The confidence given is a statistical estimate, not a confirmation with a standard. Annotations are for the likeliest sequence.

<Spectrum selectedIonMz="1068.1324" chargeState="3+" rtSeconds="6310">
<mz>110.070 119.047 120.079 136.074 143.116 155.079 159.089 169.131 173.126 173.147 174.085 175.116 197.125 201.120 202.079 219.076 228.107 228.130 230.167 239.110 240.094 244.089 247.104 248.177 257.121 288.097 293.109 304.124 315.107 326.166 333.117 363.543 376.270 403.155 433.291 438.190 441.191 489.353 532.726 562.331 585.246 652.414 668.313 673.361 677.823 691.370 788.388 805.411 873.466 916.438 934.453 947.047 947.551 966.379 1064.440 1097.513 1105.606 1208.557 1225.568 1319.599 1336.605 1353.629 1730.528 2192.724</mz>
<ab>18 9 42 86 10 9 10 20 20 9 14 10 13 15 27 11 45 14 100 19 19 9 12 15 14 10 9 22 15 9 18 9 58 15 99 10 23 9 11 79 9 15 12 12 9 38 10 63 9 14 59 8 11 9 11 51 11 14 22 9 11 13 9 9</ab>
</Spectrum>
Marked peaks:
376.270  y1 +K[TMT6plex]
433.291  y2 +G
562.331  y3 +E
691.370  y4 +E
805.411  y5 +N
934.453  y6 +E
1097.513  y7 +Y
1225.568  y8 +Q
1353.629  y9 +Q
202.079  b2 +NS
333.117  b3 +M
673.361  y4-H2O
788.388  y5-NH3
916.438  y6-H2O
1336.605  y9-NH3
668.313  y9-H2O++
315.107  b3-H2O
174.085  a2
155.079  GP internal
169.131  PV-CO internal
173.126  TV-CO internal
197.125  PV internal
201.120  TV internal
219.076  SM internal
228.130  VQ internal
244.089  EN internal
257.121  QQ internal
293.109  YE internal
326.166  PVE internal
441.191  PVED internal
120.079  Imm-F
136.074  Imm-Y
230.167  cleaved tag
Likeliest peptide: NSMSFSGPVEDMFGYTVQQYENEEGK[TMT6plex], probability 90%
Modifications: a TMT 6/10/11-plex tag on K26; Theoretical neutral mass: 3201.4110 Da; Intensity explained: 72%; Cleavages seen: 11 of 25; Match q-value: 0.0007; Protein: Integrin alpha-1 (Itga1, Q3V3R4); Observed mass: 3201.375 Da

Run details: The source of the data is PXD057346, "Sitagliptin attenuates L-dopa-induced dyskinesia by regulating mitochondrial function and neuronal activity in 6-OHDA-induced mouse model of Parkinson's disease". The specimen is from Mus musculus. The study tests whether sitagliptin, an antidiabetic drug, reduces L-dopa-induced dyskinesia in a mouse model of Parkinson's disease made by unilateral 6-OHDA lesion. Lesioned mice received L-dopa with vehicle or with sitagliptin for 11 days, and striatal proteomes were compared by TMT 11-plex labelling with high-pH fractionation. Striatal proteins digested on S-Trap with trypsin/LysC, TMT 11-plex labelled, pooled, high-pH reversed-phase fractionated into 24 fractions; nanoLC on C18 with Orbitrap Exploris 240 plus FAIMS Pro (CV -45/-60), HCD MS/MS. Sample details: run type: fraction series; material: striatum; mixed conditions: vehicle + L-dopa and sitagliptin + L-dopa; fraction: fraction 09. Proteolysis: trypsin. Fragmentation was carried out by HCD, with Orbitrap Exploris 240 as the instrument.